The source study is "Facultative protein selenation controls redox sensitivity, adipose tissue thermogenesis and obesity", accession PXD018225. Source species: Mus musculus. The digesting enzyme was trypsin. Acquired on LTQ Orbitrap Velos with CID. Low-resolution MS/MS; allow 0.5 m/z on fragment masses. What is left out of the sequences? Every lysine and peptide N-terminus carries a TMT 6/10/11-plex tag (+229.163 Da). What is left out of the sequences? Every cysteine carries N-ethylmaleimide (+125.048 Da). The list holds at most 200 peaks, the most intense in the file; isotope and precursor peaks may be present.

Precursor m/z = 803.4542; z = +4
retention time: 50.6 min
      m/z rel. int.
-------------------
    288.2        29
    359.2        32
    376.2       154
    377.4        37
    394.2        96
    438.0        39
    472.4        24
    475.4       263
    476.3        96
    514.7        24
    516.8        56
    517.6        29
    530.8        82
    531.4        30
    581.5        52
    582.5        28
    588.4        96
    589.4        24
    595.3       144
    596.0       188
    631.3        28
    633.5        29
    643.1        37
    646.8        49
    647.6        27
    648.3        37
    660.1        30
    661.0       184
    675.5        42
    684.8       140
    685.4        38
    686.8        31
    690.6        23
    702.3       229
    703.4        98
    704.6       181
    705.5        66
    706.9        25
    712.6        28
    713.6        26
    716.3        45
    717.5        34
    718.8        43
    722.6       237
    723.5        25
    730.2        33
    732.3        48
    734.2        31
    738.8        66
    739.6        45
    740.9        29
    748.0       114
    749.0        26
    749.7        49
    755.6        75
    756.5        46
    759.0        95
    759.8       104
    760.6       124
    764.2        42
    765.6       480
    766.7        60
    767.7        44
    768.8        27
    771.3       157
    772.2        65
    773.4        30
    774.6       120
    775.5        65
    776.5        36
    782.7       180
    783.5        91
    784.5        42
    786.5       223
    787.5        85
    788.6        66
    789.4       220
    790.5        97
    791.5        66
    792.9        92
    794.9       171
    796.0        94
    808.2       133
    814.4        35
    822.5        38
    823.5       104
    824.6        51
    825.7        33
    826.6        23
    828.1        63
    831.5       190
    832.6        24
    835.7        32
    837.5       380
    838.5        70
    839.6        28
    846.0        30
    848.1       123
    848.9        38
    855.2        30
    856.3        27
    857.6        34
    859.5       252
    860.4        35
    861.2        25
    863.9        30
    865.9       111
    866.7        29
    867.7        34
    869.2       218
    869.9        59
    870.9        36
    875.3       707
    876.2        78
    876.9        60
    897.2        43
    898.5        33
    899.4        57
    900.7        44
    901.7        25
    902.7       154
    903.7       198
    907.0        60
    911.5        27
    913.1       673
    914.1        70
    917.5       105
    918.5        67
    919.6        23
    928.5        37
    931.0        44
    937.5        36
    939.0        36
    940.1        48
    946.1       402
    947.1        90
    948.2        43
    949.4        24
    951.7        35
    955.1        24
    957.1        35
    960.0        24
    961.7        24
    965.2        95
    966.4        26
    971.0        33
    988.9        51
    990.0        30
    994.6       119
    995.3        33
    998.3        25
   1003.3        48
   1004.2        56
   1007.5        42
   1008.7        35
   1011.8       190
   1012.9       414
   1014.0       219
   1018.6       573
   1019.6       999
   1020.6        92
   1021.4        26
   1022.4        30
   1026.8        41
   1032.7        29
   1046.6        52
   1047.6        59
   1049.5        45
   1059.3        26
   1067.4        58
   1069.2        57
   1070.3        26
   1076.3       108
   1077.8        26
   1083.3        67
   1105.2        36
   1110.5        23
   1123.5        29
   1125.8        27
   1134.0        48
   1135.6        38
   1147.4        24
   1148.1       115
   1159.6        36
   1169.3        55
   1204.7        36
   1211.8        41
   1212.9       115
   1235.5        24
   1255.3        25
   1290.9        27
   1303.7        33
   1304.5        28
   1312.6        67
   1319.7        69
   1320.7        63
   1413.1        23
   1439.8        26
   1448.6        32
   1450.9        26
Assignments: 376.2 [y1]; 475.4 [y2]; 588.4 [y3]; 702.3 [y4]; 789.4 [y5]; 917.5 [y6]; 1046.6 [y7]; 1159.6 [y8]; 759.0 [y9(2+)]; 823.5 [y10(2+)]; 859.5 [y11(2+)]; 902.7 [y12(2+)]; 946.1 [y13(2+)]; 1011.8 [y14(2+)]; 1076.3 [y15(2+)]; 1212.9 [y17(2+)]; 394.2 [b3(2+)]; 530.8 [b5(2+)]; 595.3 [b6(2+)]; 661.0 [b7(2+)]; 704.6 [b8(2+)]; 748.0 [b9(2+)]; 848.1 [b11(2+)]; 684.8 [b12(3+)]; 722.6 [b13(3+)]; 765.6 [b14(3+)]; 808.2 [b15(3+)]; 837.5 [b16(3+)]; 875.3 [b17(3+)]; 913.1 [b18(3+)]; 377.4 [y1 isotope]; 476.3 [y2 isotope]; 589.4 [y3 isotope]; 703.4 [y4 isotope]; 790.5 [y5 isotope]; 918.5 [y6 isotope]
First choice: AKESWEMSSAEKLEQSNIVK (99%)
Precursor error: +3.1 ppm; Explained intensity: 39%; Bonds covered: 16 of 19; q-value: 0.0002; Source protein: Peptidyl-prolyl cis-trans isomerase FKBP4 (Fkbp4, P30416); Protein positions: 255-274